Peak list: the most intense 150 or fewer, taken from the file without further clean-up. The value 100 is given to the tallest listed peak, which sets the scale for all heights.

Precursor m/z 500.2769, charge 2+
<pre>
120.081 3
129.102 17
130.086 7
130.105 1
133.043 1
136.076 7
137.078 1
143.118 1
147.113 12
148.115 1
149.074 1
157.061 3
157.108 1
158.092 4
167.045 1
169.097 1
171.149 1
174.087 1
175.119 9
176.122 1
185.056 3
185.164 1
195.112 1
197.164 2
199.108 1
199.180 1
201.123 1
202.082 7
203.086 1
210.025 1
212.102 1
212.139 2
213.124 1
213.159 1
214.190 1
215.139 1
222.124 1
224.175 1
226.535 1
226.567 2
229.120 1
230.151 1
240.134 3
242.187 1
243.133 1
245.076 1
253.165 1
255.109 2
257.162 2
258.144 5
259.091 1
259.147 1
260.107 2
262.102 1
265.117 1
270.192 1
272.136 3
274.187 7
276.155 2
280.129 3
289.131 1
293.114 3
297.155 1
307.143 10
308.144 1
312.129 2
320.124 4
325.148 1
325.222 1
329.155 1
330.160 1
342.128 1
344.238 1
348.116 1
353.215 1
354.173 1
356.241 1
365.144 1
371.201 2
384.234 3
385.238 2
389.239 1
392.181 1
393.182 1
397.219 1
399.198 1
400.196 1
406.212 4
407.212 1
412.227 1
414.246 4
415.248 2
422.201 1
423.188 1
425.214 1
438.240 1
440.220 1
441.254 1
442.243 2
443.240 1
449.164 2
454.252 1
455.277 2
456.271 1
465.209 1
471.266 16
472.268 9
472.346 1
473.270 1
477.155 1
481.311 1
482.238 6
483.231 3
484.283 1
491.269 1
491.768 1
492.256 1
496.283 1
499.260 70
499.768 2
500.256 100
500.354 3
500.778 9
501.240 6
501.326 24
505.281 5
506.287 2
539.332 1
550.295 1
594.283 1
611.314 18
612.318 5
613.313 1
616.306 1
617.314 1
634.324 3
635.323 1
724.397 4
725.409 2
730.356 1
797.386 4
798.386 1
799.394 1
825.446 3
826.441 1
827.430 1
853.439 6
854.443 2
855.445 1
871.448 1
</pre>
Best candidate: RLPEDIEK (high, 99%)
Modified residues: none
Molecular formula: C43H74N12O15
Calculated mass: 998.5397 Da
Mass error: -0.4 ppm
Explained intensity: 18%
Bonds covered: 5 of 7
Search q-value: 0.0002
Precursor neutral mass: 998.539 Da
Stretches of unproven order: R1-L2, P3-E4
Annotation: [(611.31, "b5"), (129.10, "y1-H2O"), (147.11, "y1"), (130.09, "y1-NH3"), (853.44, "b7"), (612.32, "b5 13C"), (258.14, "y2-H2O"), (724.40, "b6"), (825.45, "a7"), (240.13, "b4-NH3++"), (854.44, "b7 13C"), (276.16, "y2"), (389.24, "y3"), (270.19, "b2"), (496.28, "b4"), (297.16, "b5-H2O++"), (594.28, "b5-NH3"), (130.11, "y1-H2O 13C"), (730.36, "y6"), (491.77, "prec-NH3++"), (259.15, "y2-H2O 13C"), (342.13, "int. PED"), (491.27, "prec-H2O++"), (855.45, "b7 13C2"), (148.12, "y1 13C"), (253.17, "b2-NH3")]
Further peaks fit a co-eluting peptide: SNYEVVC[+57.0215]K (2+, m/z 499.73): b2 202.08, y2 307.14, b3 365.14, y3 406.21, y4 505.28, y5 634.32, y6 797.39

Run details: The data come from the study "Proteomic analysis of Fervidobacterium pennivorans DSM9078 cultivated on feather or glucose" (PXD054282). The sample material stems from Fervidobacterium pennivorans DSM 9078. Sample details: strain: DSM 9078; genome: CP003260. Digestion protease: trypsin. MS used: Orbitrap Exploris 480.